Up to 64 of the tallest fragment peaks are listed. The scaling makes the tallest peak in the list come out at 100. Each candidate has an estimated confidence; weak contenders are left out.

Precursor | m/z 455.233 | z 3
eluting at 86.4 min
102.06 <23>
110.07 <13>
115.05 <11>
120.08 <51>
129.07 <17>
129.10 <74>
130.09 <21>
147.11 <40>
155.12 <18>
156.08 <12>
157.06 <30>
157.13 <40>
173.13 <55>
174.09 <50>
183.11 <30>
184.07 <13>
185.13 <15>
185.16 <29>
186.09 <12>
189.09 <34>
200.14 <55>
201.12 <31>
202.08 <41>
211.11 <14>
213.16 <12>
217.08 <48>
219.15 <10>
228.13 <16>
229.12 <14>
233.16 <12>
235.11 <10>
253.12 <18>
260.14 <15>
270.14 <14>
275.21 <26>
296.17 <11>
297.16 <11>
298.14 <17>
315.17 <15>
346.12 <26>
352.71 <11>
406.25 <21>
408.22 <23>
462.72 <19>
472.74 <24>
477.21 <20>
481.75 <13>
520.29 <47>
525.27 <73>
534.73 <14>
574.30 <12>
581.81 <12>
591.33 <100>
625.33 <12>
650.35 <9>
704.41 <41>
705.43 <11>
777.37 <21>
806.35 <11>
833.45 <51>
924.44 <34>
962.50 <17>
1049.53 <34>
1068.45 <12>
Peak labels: 147.11 y1, 275.21 y2, 406.25 y3, 520.29 y4, 591.33 y5, 296.17 y5^2, 704.41 y6, 352.71 y6^2, 833.45 y7, 962.50 y8, 481.75 y8^2, 1049.53 y9, 525.27 y9^2, 581.81 y10^2, 625.33 y11^2, 202.08 b2, 315.17 b3, 129.10 y1-H2O, 130.09 y1-NH3, 574.30 y5-NH3, 408.22 y7-H2O^2, 472.74 y8-H2O^2, 184.07 b2-H2O, 297.16 b3-H2O, 298.14 b3-NH3, 174.09 a2, 157.13 internal IA-CO, 173.13 internal SL-CO, 183.11 internal SL-H2O, 185.13 internal IA, 186.09 internal AN, 189.09 internal SE-CO, 201.12 internal SL, 217.08 internal SE, 260.14 internal MK, 346.12 internal SEE, 102.06 immonium E
Peptide matches: {"NSLSEEIANMKK": 0.99}
Modifications: none | Calculated monoisotopic mass: 1362.6813 Da | Explained intensity: 69% | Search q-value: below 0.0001 | Protein: Liprin-alpha-3 (PPFIA3, O75145) | Species: Homo sapiens | Neutral mass: 1362.677 Da

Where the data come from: Sample species: Homo sapiens. The sample: material: brain; extract: sarkosyl-insoluble fraction; clinical group: Parkinson's disease; method: label-free LC-MS/MS, Q Exactive Plus. Enzyme: trypsin. Fragmentation technique: HCD.